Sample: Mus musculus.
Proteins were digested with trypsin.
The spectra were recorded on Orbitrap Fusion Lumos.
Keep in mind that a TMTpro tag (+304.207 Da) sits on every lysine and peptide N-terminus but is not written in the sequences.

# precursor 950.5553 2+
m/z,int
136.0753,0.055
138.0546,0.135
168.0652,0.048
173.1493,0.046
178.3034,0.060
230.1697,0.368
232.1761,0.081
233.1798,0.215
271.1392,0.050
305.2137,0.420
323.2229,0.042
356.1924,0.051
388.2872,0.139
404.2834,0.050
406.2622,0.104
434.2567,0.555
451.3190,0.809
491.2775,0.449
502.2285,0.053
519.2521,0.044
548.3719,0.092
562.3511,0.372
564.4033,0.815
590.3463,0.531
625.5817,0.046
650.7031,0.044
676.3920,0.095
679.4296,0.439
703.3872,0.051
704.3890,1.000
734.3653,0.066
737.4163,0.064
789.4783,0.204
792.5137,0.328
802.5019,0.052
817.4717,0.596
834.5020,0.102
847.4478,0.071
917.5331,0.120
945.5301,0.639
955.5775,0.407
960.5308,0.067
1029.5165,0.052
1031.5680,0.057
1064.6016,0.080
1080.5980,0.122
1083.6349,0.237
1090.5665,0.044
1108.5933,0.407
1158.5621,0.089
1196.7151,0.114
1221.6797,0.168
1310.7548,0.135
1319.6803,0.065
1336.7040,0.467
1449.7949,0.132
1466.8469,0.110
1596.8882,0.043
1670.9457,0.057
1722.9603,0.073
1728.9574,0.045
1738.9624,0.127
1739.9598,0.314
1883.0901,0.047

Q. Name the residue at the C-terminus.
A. Lysine, written K.

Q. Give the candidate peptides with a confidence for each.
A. EGVNIQYLDLK (99%)

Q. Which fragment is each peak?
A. 451.3190 y1, 564.4033 y2, 679.4296 y3, 792.5137 y4, 955.5775 y5, 1083.6349 y6, 1196.7151 y7, 1310.7548 y8, 1466.8469 y10, 434.2567 b1, 491.2775 b2, 590.3463 b3, 704.3890 b4, 817.4717 b5, 945.5301 b6, 1108.5933 b7, 1221.6797 b8, 1336.7040 b9, 1449.7949 b10, 1319.6803 b9-NH3, 406.2622 a1, 562.3511 a3, 676.3920 a4, 789.4783 a5, 917.5331 a6, 1080.5980 a7, 271.1392 int. GVN, 356.1924 int. NIQ, 519.2521 int. NIQY, 136.0753 imm(Y), 305.2137 cleaved tag